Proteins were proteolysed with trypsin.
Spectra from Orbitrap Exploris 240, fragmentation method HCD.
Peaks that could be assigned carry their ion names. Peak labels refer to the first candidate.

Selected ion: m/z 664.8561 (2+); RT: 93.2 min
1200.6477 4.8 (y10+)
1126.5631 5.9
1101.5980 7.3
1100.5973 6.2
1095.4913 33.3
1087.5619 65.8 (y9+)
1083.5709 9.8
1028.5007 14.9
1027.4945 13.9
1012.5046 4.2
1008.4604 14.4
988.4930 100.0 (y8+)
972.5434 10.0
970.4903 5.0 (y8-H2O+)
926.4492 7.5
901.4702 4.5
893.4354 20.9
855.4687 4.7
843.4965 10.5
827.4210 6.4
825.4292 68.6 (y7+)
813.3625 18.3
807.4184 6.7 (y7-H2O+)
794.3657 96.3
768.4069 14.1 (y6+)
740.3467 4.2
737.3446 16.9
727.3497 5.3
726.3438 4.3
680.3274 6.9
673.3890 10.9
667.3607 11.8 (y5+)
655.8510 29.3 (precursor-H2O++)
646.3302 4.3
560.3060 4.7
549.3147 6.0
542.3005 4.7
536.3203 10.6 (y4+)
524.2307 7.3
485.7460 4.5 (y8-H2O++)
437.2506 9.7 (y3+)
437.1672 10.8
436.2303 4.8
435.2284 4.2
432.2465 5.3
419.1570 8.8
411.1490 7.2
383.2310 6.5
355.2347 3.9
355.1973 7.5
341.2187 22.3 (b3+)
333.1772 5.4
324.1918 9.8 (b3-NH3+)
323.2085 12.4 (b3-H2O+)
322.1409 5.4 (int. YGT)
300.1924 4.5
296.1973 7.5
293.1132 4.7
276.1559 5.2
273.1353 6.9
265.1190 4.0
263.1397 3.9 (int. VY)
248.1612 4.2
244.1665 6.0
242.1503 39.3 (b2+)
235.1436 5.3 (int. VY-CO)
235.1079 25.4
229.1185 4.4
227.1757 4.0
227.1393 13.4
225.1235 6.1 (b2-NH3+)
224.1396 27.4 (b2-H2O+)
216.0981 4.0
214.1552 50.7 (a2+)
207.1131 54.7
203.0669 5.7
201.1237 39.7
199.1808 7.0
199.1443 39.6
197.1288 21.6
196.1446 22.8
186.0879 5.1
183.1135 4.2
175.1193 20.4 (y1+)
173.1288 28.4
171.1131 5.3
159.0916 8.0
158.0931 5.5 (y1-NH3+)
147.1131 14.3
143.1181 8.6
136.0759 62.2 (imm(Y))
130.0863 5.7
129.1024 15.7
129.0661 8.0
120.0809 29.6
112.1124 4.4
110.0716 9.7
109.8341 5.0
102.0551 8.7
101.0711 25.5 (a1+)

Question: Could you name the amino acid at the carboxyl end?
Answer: Arginine [R].

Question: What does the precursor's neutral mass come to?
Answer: The expression (m/z − 1.00728) × 2 evaluates to 1327.698 Da.

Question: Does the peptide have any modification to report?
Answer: No modification to report.

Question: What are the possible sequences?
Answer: QLVYGTMVYVR
Confidence: 99%

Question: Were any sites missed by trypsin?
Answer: None present.

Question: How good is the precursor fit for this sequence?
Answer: Using the theoretical m/z of 664.8552, one obtains an error of +1.4 ppm.